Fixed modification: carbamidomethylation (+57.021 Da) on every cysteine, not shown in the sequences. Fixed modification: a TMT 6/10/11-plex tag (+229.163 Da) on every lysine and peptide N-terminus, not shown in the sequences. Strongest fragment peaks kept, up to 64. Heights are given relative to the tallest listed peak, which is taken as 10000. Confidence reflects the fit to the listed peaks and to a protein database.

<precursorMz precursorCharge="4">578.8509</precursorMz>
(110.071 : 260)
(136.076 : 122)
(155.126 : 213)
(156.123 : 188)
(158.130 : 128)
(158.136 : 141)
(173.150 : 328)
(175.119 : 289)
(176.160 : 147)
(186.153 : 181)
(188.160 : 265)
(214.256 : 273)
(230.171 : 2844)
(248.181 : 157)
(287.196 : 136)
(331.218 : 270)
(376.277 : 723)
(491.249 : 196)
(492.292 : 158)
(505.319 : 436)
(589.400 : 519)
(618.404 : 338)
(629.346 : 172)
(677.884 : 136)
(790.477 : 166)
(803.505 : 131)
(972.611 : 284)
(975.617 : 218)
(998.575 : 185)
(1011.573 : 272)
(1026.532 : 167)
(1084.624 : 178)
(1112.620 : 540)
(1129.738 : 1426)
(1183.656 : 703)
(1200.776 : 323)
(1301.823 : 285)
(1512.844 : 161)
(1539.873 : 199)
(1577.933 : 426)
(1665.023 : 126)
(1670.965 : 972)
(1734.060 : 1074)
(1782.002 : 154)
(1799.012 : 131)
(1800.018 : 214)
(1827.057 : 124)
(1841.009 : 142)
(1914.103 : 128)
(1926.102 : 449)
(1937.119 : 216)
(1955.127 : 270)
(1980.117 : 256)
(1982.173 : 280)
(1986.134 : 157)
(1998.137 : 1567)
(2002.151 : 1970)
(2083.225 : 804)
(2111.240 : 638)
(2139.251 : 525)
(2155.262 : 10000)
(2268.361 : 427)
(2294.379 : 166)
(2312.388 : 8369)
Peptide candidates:
1. TCYKTAPGKIEK (0.90)
PTMs: only the fixed ones | Monoisotopic mass: 2311.3745 Da | Explained intensity: 40% | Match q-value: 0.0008 | Taxon: Homo sapiens | Neutral mass: 2311.374 Da | Residues the ladder does not order: Y3-K4, P7-K9
Annotation: {"immonium Y": 136.076, "intact tag": 230.171, "b1": 331.218, "y1": 376.277, "b2": 491.249, "y2": 505.319, "y3": 618.404, "b4": 1011.573, "a5": 1084.624, "b5": 1112.620, "y6": 1129.738, "b6": 1183.656, "y7": 1200.776, "y8": 1301.823, "b11": 1937.119, "y11": 1982.173, "parent": 2312.388}

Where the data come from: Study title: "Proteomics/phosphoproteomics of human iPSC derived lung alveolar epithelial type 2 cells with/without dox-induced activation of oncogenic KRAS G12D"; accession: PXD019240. Sample source (organism): Homo sapiens. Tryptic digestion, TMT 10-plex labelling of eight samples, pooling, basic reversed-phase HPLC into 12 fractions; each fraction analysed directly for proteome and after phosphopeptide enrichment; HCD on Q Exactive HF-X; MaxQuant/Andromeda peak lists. Experimental condition: strain: iPSC line with NKX2-1 GFP and SFTPC tdTomato reporters; material: iPSC-derived alveolar epithelial type 2 cells; genotype: doxycycline-inducible KRAS G12D in AAVS1; extract: whole proteome; tmt mix: doxycycline vs vehicle. Protein cleavage by trypsin. The mass spectrometer used for acquisition was Q Exactive HF-X. Note that fragments of known charge are reported as if singly charged.